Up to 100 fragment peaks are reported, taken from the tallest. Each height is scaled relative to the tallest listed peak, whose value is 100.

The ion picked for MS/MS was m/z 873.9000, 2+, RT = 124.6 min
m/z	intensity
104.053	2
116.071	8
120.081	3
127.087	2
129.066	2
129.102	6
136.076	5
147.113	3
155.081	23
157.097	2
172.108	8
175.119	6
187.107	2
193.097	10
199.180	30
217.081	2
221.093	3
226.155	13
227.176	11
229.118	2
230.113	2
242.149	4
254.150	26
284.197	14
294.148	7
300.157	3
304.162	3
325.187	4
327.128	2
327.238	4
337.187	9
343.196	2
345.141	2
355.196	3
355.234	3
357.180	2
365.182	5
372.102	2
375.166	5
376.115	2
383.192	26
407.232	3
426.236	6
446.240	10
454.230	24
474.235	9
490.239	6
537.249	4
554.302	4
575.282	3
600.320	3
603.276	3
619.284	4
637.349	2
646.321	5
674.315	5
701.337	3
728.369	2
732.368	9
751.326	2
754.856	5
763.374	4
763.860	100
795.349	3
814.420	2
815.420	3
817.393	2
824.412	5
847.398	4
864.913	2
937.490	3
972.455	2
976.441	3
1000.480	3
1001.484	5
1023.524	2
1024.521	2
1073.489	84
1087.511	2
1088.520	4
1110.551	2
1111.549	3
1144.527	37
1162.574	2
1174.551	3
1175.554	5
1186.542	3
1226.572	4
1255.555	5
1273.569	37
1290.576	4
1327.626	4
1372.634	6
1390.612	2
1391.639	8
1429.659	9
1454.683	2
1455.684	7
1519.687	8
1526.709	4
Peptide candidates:
1. GYPGVQ(deam)APEDLEWER, high
Modified residues: deamidation on Q6 | Chemical formula: C78H111N19O27 | Monoisotopic mass: 1745.7897 Da | Error: -2.4 ppm | Share of listed intensity explained: 65% | Order not shown by the fragments: G1-Y2
Explained peaks: 175.119 is y1 +R, 304.162 is y2 +E, 490.239 is y3 +W, 619.284 is y4 +E, 732.368 is y5 +L, 847.398 is y6 +D, 976.441 is y7 +E, 1073.489 is y8 +P, 537.249 is y8(2+), 1144.527 is y9 +A, 1273.569 is y10 +Q(deam), 1372.634 is y11 +V, 1429.659 is y12 +G, 1526.709 is y13 +P, 763.860 is y13(2+), 221.093 is b2 +GY, 375.166 is b4 +PG, 474.235 is b5 +V, 603.276 is b6 +Q(deam), 674.315 is b7 +A, 1255.555 is y10-H2O, 754.856 is y13-H2O(2+), 193.097 is a2, 446.240 is a5, 575.282 is a6, 646.321 is a7, 127.087 is internal PG-CO, 129.102 is internal GV-CO, 155.081 is internal PG, 157.097 is internal GV, 229.118 is internal VQ(deam), 254.150 is internal PGV, 300.157 is internal VQ(deam)A, 357.180 is internal GVQ(deam)A, 383.192 is internal PGVQ(deam), 454.230 is internal PGVQ(deam)A, 136.076 is immonium Y

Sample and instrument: The sample originates from Homo sapiens. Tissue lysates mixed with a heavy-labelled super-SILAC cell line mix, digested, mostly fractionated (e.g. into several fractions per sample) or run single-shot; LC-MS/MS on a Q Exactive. Cleaved with trypsin. MS/MS fragmentation: HCD.